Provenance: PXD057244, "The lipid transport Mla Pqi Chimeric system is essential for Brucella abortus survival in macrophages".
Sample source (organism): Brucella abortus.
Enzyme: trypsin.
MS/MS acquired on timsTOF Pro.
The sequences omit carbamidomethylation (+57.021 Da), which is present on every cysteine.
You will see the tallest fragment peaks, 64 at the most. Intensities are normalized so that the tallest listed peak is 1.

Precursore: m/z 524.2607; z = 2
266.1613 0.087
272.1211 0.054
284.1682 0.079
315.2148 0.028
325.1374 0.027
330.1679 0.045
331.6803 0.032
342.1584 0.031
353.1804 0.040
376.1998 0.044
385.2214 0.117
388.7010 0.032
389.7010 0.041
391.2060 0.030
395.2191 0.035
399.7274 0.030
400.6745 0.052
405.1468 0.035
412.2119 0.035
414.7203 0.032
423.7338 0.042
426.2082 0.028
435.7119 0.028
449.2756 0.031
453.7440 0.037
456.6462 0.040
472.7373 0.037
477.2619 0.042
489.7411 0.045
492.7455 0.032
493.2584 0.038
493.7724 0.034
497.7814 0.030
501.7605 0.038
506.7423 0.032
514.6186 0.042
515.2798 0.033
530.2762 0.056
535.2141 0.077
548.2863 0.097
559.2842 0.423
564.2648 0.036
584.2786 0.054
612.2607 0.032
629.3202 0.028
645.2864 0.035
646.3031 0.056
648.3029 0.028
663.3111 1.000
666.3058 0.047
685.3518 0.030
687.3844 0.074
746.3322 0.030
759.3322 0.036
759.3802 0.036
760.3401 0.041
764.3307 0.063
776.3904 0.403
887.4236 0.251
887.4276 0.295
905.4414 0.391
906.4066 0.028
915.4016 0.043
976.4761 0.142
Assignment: AAEIDYTHK 0.99
Chemical formula: C46H70N12O16
Theoretical neutral mass: 1046.5033 Da
Share of listed intensity explained: 53%
Backbone bonds with an ion: 6 of 8
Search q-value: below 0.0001
Source protein: Elongation factor G (fusA, Q57CQ5)
Location: 493-501
Species: Brucella abortus
Observed mass: 1046.507 Da
Explained peaks:
- y2, 284.1682
- y3, 385.2214
- y4, 548.2863
- y6, 776.3904
- y6²⁺, 388.7010
- y7, 905.4414
- y8, 976.4761
- b3, 272.1211
- b6, 663.3111
- y2-H2O, 266.1613
- y4-H2O, 530.2762
- y6-NH3, 759.3802
- y7-H2O, 887.4276
- b6-H2O, 645.2864
- b7-H2O, 746.3322